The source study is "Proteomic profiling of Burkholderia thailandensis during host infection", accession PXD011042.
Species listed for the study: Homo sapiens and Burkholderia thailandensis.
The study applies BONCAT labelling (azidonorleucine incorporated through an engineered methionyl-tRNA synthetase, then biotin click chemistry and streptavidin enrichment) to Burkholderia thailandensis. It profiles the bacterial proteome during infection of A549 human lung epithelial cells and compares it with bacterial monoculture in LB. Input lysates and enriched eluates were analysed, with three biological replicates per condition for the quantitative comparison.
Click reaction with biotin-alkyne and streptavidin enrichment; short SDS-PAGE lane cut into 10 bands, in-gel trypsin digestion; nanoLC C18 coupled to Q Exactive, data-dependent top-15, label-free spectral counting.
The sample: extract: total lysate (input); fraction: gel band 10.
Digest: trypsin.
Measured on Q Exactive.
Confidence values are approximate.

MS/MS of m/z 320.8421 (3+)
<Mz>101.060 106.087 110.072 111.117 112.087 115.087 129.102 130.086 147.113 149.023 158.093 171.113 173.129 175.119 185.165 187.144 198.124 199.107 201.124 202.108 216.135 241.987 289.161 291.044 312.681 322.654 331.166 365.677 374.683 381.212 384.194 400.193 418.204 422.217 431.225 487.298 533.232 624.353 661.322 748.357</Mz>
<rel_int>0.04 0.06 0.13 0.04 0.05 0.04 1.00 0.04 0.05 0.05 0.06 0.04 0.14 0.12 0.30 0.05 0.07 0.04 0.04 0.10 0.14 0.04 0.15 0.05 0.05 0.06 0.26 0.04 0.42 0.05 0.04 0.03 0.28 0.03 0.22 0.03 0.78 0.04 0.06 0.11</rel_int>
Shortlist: {"VLSEAGSAAR": "85%"}
Modified residues: none | Explained intensity: 33% | Bond coverage: 4 of 9 | Residues the ladder does not order: E4-A9
Labelled peaks: 175.119 [y1]; 661.322 [y7]; 331.166 [y7^2+]; 748.357 [y8]; 374.683 [y8^2+]; 431.225 [y9^2+]; 158.093 [y1-NH3]; 322.654 [y7-NH3^2+]; 365.677 [y8-H2O^2+]; 422.217 [y9-H2O^2+]; 185.165 [a2]; 112.087 [imm(R-NH3)]